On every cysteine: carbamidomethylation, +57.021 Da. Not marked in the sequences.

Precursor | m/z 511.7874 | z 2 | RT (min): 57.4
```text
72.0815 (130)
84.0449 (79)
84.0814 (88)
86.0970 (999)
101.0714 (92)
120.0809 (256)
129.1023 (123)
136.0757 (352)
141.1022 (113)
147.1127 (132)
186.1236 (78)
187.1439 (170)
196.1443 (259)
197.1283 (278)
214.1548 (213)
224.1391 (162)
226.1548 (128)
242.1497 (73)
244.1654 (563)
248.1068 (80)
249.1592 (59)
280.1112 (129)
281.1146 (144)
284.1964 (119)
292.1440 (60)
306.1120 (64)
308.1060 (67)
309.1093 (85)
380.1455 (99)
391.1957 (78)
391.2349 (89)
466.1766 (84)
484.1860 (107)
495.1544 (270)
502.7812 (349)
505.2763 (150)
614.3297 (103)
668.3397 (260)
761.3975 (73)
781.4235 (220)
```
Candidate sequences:
1) QLLYNFPK - secure
Modifications: none; Formula: C50H75N11O12; Error: +0.6 ppm; Intensity explained: 66%; Bond coverage: 6 of 7; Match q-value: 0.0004; Species: Porites lobata; Neutral mass: 1021.560 Da; Order taken from the database: Q1-L2
Labelled peaks: 147.1127 is y1 +K, 244.1654 is y2 +P, 391.2349 is y3 +F, 505.2763 is y4 +N, 668.3397 is y5 +Y, 781.4235 is y6 +L, 242.1497 is b2 +QL, 129.1023 is y1-18, 226.1548 is y2-18, 224.1391 is b2-18, 614.3297 is b5-18, 761.3975 is b6-18, 101.0714 is a1, 214.1548 is a2, 502.7812 is p-18(2+), 391.1957 is internal-LYN, 84.0449 is immonium Q-17, 84.0814 is immonium K-17, 86.0970 is immonium L/I, 120.0809 is immonium F, 136.0757 is immonium Y

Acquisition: The sample originates from Porites lobata. Conditions of this sample: material: coral fragment; extract: host S9 post-mitochondrial protein fraction, tryptic digest. Protein cleavage by trypsin. Instrument: Q Exactive, HCD.